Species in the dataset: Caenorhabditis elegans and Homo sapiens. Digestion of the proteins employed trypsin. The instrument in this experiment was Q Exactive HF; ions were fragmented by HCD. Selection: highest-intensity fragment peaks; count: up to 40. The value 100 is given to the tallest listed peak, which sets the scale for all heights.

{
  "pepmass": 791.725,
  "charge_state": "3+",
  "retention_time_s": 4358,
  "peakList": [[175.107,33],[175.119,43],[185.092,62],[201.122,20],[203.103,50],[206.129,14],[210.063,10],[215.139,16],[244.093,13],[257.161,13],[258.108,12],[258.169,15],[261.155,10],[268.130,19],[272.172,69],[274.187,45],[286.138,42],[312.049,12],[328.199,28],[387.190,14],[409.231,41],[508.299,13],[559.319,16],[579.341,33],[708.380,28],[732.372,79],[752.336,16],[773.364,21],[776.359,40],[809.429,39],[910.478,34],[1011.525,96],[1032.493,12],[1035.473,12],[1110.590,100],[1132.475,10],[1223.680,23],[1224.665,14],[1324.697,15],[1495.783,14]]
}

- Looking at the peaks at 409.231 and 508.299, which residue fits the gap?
  The gap amounts to 99.068; the matching residue is valine (V) at residue mass 99.068.

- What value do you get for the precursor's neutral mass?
  M = (m/z − 1.00728) × 3 = 2372.153 Da.

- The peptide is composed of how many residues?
  Peptide length = 22 residues.

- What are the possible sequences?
  TTTTTDEQGNTIVTTTEAVHPR - secure, 99%

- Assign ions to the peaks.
  y10 (1110.590) | y9 (1011.525) | y2 (272.172) | b2-H2O (185.092) | b2 (203.103) | y1 (175.119) | b3-H2O (286.138) | y3 (409.231) | y7 (809.429) | y8 (910.478) | a2 (175.107) | y5 (579.341) | y6 (708.380) | y11 (1223.680) | internal VT (201.122) | internal TI (215.139) | b4-H2O (387.190) | y14 (1495.783) | y4 (508.299) | internal EQ (258.108) | b11-H2O (1132.475)

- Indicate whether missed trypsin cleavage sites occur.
  Zero missed sites.

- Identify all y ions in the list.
  y1, y2, y3, y4, y5, y6, y7, y8, y9, y10, y11 and y14.